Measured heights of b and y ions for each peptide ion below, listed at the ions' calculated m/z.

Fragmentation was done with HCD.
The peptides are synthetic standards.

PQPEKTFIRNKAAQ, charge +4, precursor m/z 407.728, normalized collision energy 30
147.076 589 y1
218.114 170 y2
226.119 999 b2
289.151 20 y3
290.658 10 b5^2+
323.171 40 b3
341.182 30 b6^2+
344.198 30 y6^2+
350.201 20 y9^3+
392.900 20 y10^3+
400.741 130 y7^2+
404.556 110 b10^3+
417.246 30 y4
447.254 80 b11^3+
452.214 80 b4
468.265 490 y12^3+
470.933 40 b12^3+
474.275 360 y8^2+
494.612 30 b13^3+
524.799 470 y9^2+
531.289 30 y5
588.846 200 y10^2+
653.367 130 y11^2+
670.378 70 b11^2+
687.390 20 y6
800.474 30 y7
947.542 20 y8
1048.590 20 y9

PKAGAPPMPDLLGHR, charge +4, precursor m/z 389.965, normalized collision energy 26
175.119 100 y1
185.103 20 y3^2+
213.129 20 b5^2+
226.155 50 b2
241.645 50 y4^2+
261.655 320 b6^2+
269.821 90 y7^3+
297.192 20 b3
298.187 40 y5^2+
310.182 310 b7^2+
312.178 50 y2
354.214 30 b4
355.701 40 y6^2+
369.199 509 y3
375.702 60 b8^2+
378.203 110 y10^3+
404.227 999 y7^2+
425.251 240 b5
469.747 150 y8^2+
481.742 80 b10^2+
482.283 240 y4
518.274 220 y9^2+
522.303 200 b6
538.284 30 b11^2+
566.800 70 y10^2+
595.367 210 y5
710.394 190 y6
750.397 60 b8
807.447 569 y7
938.488 30 y8

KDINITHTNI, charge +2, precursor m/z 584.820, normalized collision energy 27
132.102 30 y1
244.129 210 b2
246.145 300 y2
347.193 210 y3
357.213 210 b3
411.727 170 b7^2+
462.251 350 b8^2+
471.256 80 b4
484.251 250 y4
519.272 999 b9^2+
584.340 529 b5
685.388 150 b6
698.383 140 y6
812.426 260 y7
822.447 380 b7
923.495 260 b8
925.510 240 y8
1037.537 20 b9
1040.537 380 y9

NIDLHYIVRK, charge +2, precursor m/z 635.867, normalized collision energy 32
147.113 330 y1
228.134 639 b2
303.214 170 y2
343.161 639 b3
402.282 110 y3
408.248 370 y6^2+
456.245 110 b4
464.790 500 y7^2+
515.366 380 y4
522.303 739 y8^2+
562.814 180 b9^2+
578.846 230 y9^2+
593.304 330 b5
678.430 999 y5
815.489 929 y6
928.573 220 y7
1043.600 889 y8

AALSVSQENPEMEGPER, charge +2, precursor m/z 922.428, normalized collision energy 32
143.081 130 b2
175.119 130 y1
256.166 220 b3
343.198 270 b4
401.214 90 y3
442.266 60 b5
458.236 599 y4
472.711 30 y8^2+
529.298 30 b6
587.278 210 y5
657.357 20 b7
701.799 10 y12^2+
718.319 240 y6
786.399 50 b8
847.361 70 y7
900.442 20 b9
944.414 999 y8
1058.457 539 y9
1187.500 440 y10
1315.558 230 y11
1402.590 969 y12
1501.659 160 y13
1588.691 130 y14

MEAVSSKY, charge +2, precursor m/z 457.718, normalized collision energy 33
182.081 160 y1
261.090 999 b2
292.158 20 y5^2+
310.176 480 y2
332.127 480 b3
397.208 260 y3
431.196 40 b4
484.240 669 y4
583.309 240 y5
654.346 609 y6
783.388 270 y7

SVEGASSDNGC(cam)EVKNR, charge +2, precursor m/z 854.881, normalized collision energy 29
187.108 310 b2
289.162 140 y2
373.172 160 b4
417.257 230 y3
444.209 100 b5
516.325 140 y4
633.281 270 y11^2+
645.368 110 y5
668.799 100 y12^2+
697.310 739 y13^2+
733.300 70 b8
761.831 999 y14^2+
862.420 250 y7
976.463 400 y8
1091.490 210 y9
1178.522 420 y10
1265.554 719 y11
1336.591 100 y12
1393.612 290 y13
1522.655 180 y14

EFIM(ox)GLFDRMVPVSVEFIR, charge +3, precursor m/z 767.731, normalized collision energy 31
175.119 80 y1
277.118 230 b2
390.202 50 b3
435.271 60 y3
473.771 190 y8^2+
563.273 80 b9^2+
564.314 70 y4
628.794 10 b10^2+
663.382 70 y5
666.876 70 y11^2+
724.390 60 y12^2+
750.414 410 y6
797.924 190 y13^2+
849.483 120 y7
854.466 60 y14^2+
882.977 490 y15^2+
946.536 999 y8
956.495 310 y16^2+
1013.037 90 y17^2+
1045.604 40 y9
1125.540 10 b9
1256.580 40 b10
1355.649 60 b11

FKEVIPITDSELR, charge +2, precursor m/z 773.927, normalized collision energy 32
175.119 50 y1
276.171 170 b2
288.203 60 y2
405.213 160 b3
465.748 20 y8^2+
504.278 230 y4
617.366 120 b5
700.393 20 y12^2+
720.352 30 y6
833.436 20 y7
930.489 999 y8
1043.573 190 y9
1142.642 110 y10
1271.684 160 y11

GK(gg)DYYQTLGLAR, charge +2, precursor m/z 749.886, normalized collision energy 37
175.119 320 y1
246.156 130 y2
300.167 130 b2
359.240 70 y3
415.194 140 b3
416.262 320 y4
529.346 220 y5
578.257 40 b4
630.393 430 y6
758.452 549 y7
921.515 809 y8
1084.579 669 y9
1199.605 999 y10

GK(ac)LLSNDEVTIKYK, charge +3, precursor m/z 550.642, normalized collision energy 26
147.113 30 y1
228.134 460 b2
310.176 60 y2
326.705 20 y5^2+
341.218 190 b3
376.239 30 y6^2+
438.271 70 y3
454.302 20 b4
498.274 10 y8^2+
551.355 40 y4
555.295 70 y9^2+
598.812 440 y10^2+
652.403 150 y5
655.354 639 y11^2+
711.896 999 y12^2+
751.471 90 y6
770.404 20 b7
880.514 50 y7
899.447 20 b8
995.541 50 y8
1109.584 40 y9
1196.616 140 y10

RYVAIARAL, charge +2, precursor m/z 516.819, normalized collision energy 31
132.102 100 y1
203.139 180 y2
320.172 50 b2
337.703 50 b6^2+
415.753 999 b7^2+
419.240 60 b3
430.277 40 y4
451.272 160 b8^2+
490.277 190 b4
543.361 70 y5
603.361 400 b5
614.398 190 y6
674.398 240 b6
713.467 320 y7
876.530 579 y8

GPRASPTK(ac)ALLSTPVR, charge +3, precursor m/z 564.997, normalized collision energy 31
175.119 80 y1
283.656 20 b6^2+
311.183 20 b3
334.180 10 b7^2+
371.240 150 y3
382.220 10 b4
419.233 350 b8^2+
454.751 599 b9^2+
469.252 70 b5
472.288 210 y4
511.293 210 b10^2+
559.320 999 y5
564.343 70 y10^2+
567.835 50 b11^2+
611.351 30 b12^2+
612.869 10 y11^2+
661.875 50 b13^2+
667.352 100 b7
672.404 889 y6
785.488 400 y7
837.458 120 b8
856.525 360 y8
908.495 450 b9
1021.579 170 b10
1026.631 30 y9

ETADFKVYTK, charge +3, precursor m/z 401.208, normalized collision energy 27
147.113 180 y1
206.116 20 y3^2+
231.098 10 b2
248.160 180 y2
255.650 20 y4^2+
319.697 100 y5^2+
393.231 999 y6^2+
411.224 290 y3
417.162 10 b4
450.745 649 y7^2+
486.263 949 y8^2+
510.292 430 y4
536.787 170 y9^2+
638.387 210 y5
785.456 90 y6
900.483 60 y7